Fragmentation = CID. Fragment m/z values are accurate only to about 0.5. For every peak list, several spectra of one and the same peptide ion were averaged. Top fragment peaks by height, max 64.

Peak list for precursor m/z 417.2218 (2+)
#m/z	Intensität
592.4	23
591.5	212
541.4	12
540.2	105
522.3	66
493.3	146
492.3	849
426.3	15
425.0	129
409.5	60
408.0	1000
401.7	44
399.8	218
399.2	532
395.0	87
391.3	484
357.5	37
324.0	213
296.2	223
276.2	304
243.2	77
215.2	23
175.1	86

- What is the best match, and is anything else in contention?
  ELVTDTR
Conf.: very high
Alternative assignments: n/a

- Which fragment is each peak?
  408.0 → precursor-H2O^2+
492.3 → y4
391.3 → y3
276.2 → y2
296.2 → y5^2+
591.5 → y5
493.3 → y4 isotope
175.1 → y1
243.2 → b2
215.2 → a2
592.4 → y5 isotope

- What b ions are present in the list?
  b2.

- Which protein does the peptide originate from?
  Protein phosphatase CheZ (cheZ, P0A9H9), residues 109 to 115.